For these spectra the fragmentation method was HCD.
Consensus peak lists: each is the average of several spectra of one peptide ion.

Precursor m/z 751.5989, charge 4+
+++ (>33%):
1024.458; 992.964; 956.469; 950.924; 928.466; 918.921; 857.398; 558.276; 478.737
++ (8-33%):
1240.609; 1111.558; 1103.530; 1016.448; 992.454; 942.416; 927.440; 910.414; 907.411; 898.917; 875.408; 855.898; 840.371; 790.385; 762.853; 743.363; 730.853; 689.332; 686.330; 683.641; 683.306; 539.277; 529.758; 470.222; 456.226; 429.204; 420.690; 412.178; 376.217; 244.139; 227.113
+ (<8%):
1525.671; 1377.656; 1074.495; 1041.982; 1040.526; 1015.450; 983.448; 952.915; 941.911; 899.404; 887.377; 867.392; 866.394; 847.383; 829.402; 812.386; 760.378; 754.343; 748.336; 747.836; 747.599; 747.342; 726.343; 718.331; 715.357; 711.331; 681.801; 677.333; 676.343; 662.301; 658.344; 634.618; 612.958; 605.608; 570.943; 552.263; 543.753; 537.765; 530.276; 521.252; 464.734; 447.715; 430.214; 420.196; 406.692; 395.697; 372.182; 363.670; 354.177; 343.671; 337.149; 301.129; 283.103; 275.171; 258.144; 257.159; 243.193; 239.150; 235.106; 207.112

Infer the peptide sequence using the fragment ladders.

Precursor: m/z 751.5989; charge: 4+; neutral mass: 3002.366 Da.

Beginning at water plus a proton (19.018), read the y ions from the C-terminus:
y2 275.171: +256.153 = tentatively K + Q, order unknown
y3 376.217: +101.046 = T
y4 539.277: +163.060 = Y
y5 676.343: +137.066 = H
y6 790.385: +114.042 = N
y7 927.440: +137.055 = H
y8 1040.526: +113.086 = L/I
y9 1111.558: +71.032 = A
y10 1240.609: +129.051 = E
y11 1377.656: +137.047 = H
Step from the final y ion to the whole peptide (MH+): 1625.72 = an unassigned stretch

In the b series, reading runs from the N-terminus and begins at a proton (1.007):
b2 244.139: +243.132 = tentatively D + K, or R + S, order unknown
b3 430.214: +186.075 = W
b4 558.276: +128.062 = Q
b5 686.330: +128.054 = Q
b6 743.363: +57.033 = G
b7 857.398: +114.035 = N
b8 956.469: +99.071 = V
b9 1103.530: +147.061 = F

The complement of y 1377.656 lies 523.20 from b 1103.530: an unassigned stretch

These singly charged ions give only part of the sequence: (243.132 Da)WQQGNVF(523.20 Da)HEALHNHYT(256.153 Da). Each L may be isoleucine.

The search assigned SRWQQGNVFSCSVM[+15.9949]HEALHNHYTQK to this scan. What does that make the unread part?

The gap of 243.132 is SR, calculated 243.133.
The gap of 523.20 is SCSVM[+15.9949], calculated 523.177.
The gap of 256.153 is QK, calculated 256.154.
The peptide's calculated mass is 3002.366 Da.

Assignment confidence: secure
Fragment ions: 857.40 b7; 950.92 y16++; 956.47 b8; 1024.46 y17++; 478.74 b8++; 928.47 a8; 918.92 y16-CH4SO++; 558.28 b4; 992.96 y17-CH4SO++ M+1; 429.20 b7++; 420.69 b7-NH3++; 686.33 b5; 743.36 b6; 992.45 y17-CH4SO++; 907.41 y15++; 376.22 y3; 683.64 y17+++ M+1; 942.42 y16-NH3++; 730.85 y12-CH4SO++; 927.44 y7; 227.11 b2-NH3; 244.14 b2; 470.22 b8-NH3++; 539.28 y4; 910.41 b23+++; 762.85 y12++; 840.37 b7-NH3; 689.33 y11++; 1103.53 b9; 855.90 y14++; 875.41 y15-CH4SO++; 1111.56 y9; 790.39 y6; 683.31 y17+++; 1240.61 y10; 275.17 y2; 530.28 a4; 676.34 y5; 941.91 y16-H2O++; 1377.66 y11; 658.34 a5; 430.21 b3; 570.94 y14+++; 747.60 parent-NH3++++ M+1; 372.18 b6++; 812.39 y13++; 715.36 a6; 829.40 a7; 235.11 internal-FS; 363.67 b6-NH3++; 1015.45 y17-H2O++; 207.11 internal-FS-CO; 1040.53 y8; 343.67 b5++; 681.80 b12-H2O++; 847.38 y14-NH3++; 258.14 y2-NH3; 395.70 y6++; 747.34 parent-NH3++++; 543.75 b9-NH3++; 301.13 internal-HY; 552.26 b9++; 754.34 y19+++; 420.20 b7-H2O++; 257.16 y2-H2O